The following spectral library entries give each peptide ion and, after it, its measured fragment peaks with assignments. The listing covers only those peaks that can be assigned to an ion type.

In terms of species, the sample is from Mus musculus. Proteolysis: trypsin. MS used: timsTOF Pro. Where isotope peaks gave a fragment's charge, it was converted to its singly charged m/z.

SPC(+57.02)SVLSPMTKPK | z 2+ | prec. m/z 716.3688
> 244.164 12 <y(2)>
> 330.147 21 <int. PMT>
> 345.120 41 <b(3)>
> 372.260 25 <y(3)>
> 458.240 45 <int. PMTK>
> 503.229 13 <a(5)>
> 513.210 58 <b(5)-H2O>
> 531.216 8 <b(5)>
> 616.308 10 <a(6)>
> 624.338 11 <y(11)(2+)>
> 626.288 10 <b(6)-H2O>
> 644.308 43 <b(6)>
> 701.396 72 <y(6)>
> 707.369 11 <precursor-H2O(2+)>
> 713.327 7 <b(7)-H2O>
> 788.436 72 <y(7)>
> 883.490 9 <y(8)-H2O>
> 901.516 80 <y(8)>
> 1000.577 16 <y(9)>
> 1087.619 33 <y(10)>
> 1247.656 22 <y(11)>
> 1431.726 100 <precursor>
ID confidence: 0.99

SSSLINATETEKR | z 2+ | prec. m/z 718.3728
> 244.088 7 <b(3)-H2O>
> 357.172 17 <b(4)-H2O>
> 375.182 22 <b(4)>
> 474.735 5 <y(8)(2+)>
> 488.270 8 <b(5)>
> 533.301 5 <y(4)>
> 622.339 6 <y(11)-H2O(2+)>
> 645.325 6 <y(5)-NH3>
> 662.339 16 <y(5)>
> 745.372 9 <y(6)-H2O>
> 746.364 5 <y(6)-NH3>
> 763.390 56 <y(6)>
> 834.432 56 <y(7)>
> 931.443 18 <y(8)-NH3>
> 948.472 100 <y(8)>
> 1061.560 48 <y(9)>
> 1261.678 15 <y(11)>
ID confidence: 0.99